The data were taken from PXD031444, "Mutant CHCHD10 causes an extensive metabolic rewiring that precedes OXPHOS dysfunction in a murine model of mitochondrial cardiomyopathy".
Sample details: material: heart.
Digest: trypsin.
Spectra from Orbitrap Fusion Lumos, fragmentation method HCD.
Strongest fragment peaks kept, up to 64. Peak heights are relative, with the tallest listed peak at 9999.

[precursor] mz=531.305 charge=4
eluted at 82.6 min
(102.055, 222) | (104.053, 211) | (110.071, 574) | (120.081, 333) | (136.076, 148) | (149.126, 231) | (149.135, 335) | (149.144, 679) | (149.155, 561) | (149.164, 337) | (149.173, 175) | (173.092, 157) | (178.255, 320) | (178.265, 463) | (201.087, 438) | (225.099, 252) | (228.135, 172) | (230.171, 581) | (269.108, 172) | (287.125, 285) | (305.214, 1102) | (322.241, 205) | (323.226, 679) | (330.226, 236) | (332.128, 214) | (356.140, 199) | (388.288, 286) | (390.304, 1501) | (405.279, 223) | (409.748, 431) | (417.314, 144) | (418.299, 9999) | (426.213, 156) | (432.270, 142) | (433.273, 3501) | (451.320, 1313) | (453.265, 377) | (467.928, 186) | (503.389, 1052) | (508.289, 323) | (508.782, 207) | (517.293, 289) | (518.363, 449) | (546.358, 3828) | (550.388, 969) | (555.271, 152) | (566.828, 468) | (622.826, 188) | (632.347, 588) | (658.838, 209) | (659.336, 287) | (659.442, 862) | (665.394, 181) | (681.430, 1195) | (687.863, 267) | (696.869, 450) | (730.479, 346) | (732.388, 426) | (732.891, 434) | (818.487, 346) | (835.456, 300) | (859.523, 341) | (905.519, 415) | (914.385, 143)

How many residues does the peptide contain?
The peptide is 13 residues long.

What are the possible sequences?
#1 (tmtpro)-QLLAEMVQSHMVK(tmtpro) (confidence 99%)

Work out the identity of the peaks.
{"y(1)": 451.320, "y(2)": 550.388, "y(3)": 681.430, "y(4)": 818.487, "y(4)^2": 409.748, "y(5)": 905.519, "y(5)^2": 453.265, "y(6)^2": 517.293, "y(7)^2": 566.828, "y(8)^2": 632.347, "y(9)^2": 696.869, "y(10)^2": 732.388, "b(1)": 433.273, "b(2)": 546.358, "b(3)": 659.442, "b(4)": 730.479, "b(5)": 859.523, "y(6)-H2O^2": 508.289, "y(6)-NH3^2": 508.782, "y(9)-H2O^2": 687.863, "a(1)": 405.279, "a(2)": 518.363, "internal AE-CO": 173.092, "internal AE": 201.087, "internal SH": 225.099, "internal VQ": 228.135, "internal HM": 269.108, "internal AEM": 332.128, "internal SHM": 356.140, "immonium E": 102.055, "immonium M": 104.053, "immonium H": 110.071, "whole tag": 305.214, "y(10)^2 isotope": 732.891}

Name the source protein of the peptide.
von Willebrand factor A domain-containing protein 8 (Vwa8, Q8CC88), residues 428 to 440.